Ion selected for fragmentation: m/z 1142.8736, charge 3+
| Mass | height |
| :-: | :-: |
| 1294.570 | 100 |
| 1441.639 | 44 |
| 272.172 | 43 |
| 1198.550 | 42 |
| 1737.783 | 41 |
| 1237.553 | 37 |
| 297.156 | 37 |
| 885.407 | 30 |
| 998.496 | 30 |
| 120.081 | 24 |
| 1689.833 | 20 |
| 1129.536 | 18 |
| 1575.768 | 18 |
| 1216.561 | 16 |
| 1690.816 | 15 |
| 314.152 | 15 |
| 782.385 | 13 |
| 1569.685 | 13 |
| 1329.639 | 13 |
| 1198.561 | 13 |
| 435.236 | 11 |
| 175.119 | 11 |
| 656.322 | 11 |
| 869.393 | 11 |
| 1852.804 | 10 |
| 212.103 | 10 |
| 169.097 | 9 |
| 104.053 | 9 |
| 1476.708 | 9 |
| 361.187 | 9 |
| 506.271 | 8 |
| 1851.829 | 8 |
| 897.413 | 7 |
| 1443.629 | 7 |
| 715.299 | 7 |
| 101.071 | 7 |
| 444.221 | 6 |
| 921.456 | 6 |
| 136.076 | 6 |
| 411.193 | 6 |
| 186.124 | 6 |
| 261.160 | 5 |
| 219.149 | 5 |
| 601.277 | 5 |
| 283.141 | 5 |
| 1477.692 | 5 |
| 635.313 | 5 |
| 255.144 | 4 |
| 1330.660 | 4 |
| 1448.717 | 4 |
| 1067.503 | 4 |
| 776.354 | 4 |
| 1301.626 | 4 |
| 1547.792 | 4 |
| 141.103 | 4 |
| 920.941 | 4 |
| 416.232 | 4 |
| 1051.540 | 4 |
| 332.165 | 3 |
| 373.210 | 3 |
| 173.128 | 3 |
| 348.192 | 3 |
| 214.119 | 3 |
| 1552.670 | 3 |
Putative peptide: ARQEN(+0.98)DAVIMSIFVNPAQFGPNEDFEAYPR
Conf.: 0.60
Alternatives: ARQ(+0.98)ENDAVIMSIFVNPAQFGPNEDFEAYPR [0.30]
Localization is not certain.
Organism: Bacillus subtilis
Peak assignments under the best match: 101.071 [immonium Q], 104.053 [immonium M], 120.081 [immonium F], 136.076 [immonium Y], 141.103 [PA-CO internal], 169.097 [PA internal], 175.119 [y1], 186.124 [VN-CO internal], 212.103 [NP internal], 214.119 [VN internal], 255.144 [y2-NH3], 261.160 [IF internal], 272.172 [y2], 283.141 [NPA internal], 297.156 [PAQ internal], 314.152 [IMS-H2O internal], 332.165 [IMS internal], 348.192 [SIF internal], 361.187 [FVN internal], 435.236 [y3], 444.221 [PAQF internal], 506.271 [y4], 635.313 [y5], 656.322 [b12-H2O^2], 715.299 [b6], 776.354 [y13-H2O^2], 782.385 [y6], 869.393 [y15^2], 885.407 [b8], 897.413 [y7], 920.941 [b17-NH3^2], 998.496 [b9], 1129.536 [b10], 1198.550 [b11-H2O], 1216.561 [b11], 1237.553 [y10], 1294.570 [y11], 1329.639 [b12], 1441.639 [y12], 1448.717 [a13], 1476.708 [b13], 1547.792 [a14], 1552.670 [y13-NH3], 1569.685 [y13], 1575.768 [b14], 1689.833 [b15], 1737.783 [y15], 1851.829 [y16]

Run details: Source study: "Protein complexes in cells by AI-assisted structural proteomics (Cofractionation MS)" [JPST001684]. The origin of the sample is Bacillus subtilis subsp. subtilis str. 168. Protease: trypsin. Acquisition was done on Q Exactive.